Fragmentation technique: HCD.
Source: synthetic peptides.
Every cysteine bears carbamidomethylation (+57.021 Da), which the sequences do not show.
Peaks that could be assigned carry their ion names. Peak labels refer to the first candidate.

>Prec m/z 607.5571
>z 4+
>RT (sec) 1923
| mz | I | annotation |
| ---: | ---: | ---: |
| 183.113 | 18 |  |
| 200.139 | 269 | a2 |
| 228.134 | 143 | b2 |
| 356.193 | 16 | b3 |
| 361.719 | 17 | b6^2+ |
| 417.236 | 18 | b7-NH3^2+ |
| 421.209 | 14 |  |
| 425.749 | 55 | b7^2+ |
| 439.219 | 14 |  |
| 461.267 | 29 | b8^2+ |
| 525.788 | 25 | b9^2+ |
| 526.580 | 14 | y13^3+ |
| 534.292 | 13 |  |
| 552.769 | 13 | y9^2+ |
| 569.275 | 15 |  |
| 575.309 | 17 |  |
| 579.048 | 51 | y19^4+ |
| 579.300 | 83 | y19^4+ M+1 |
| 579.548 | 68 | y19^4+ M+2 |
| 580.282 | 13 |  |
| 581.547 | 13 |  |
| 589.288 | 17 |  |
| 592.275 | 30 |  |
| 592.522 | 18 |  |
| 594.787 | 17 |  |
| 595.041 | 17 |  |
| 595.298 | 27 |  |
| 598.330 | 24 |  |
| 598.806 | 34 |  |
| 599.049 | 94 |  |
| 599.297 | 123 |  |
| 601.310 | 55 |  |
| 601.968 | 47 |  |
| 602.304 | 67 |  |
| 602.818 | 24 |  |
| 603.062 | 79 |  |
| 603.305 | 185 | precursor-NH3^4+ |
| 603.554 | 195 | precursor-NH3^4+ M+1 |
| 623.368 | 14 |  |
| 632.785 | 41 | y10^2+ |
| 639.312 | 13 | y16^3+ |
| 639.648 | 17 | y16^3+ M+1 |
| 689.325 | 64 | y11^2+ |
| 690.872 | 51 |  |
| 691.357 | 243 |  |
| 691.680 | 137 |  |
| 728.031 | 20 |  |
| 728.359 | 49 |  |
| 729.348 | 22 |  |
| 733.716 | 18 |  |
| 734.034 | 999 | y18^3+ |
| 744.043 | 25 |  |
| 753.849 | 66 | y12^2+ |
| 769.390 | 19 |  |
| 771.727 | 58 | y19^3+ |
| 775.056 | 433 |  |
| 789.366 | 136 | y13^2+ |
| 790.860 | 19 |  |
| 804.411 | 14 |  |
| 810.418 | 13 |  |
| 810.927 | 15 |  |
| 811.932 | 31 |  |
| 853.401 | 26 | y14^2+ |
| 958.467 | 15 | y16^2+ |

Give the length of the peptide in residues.
Its length is 20 residues.

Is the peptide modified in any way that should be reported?
No reportable modification.

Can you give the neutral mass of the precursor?
Computed: 2426.199 Da. Method: (m/z − 1.00728) × 4.

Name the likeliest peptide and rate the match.
NLQRPLQAELCYNHVVESEK (near certain)